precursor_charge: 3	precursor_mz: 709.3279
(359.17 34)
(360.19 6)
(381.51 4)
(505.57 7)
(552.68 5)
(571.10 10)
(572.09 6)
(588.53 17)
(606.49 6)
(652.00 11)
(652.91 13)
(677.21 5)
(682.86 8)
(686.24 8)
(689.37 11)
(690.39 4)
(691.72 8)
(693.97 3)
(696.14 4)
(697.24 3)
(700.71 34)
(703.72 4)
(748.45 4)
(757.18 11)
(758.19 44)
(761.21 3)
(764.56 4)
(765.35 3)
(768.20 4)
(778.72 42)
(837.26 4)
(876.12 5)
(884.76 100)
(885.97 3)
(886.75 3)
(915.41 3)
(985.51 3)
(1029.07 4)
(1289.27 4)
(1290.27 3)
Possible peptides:
- [TMT6plex]-AVC[Carbamidomethyl]EPESSAEHEPDPSR (highly likely)
Mods: a TMT 6/10/11-plex tag on the N-terminus and carbamidomethylation on C3
Calculated mass: 2124.9585 Da
Matched intensity: 48%
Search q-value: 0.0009
Protein match: G-protein coupled receptor-associated sorting protein 1 (Gprasp1, Q5U4C1)
Protein's organism: Mus musculus
Stretches of unproven order: A1-E4, P5-E6, S7-E10, H11-E12, P13-D14, P15-R17
Fragment annotation:
m/z 359.17: y3+
m/z 360.19: y3+ 13C
m/z 571.10: y5+
m/z 606.49: y11++
m/z 689.37: b4+
m/z 690.39: b4+ 13C
m/z 778.72: b12++
m/z 837.26: y7+
m/z 884.76: b14++
m/z 915.41: b6+

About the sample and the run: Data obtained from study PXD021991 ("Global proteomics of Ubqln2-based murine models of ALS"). Species listed for the study: Homo sapiens and Mus musculus. enzyme=trypsin. The spectra were recorded with CID fragmentation. MS2 resolution: low (0.5 m/z tolerance).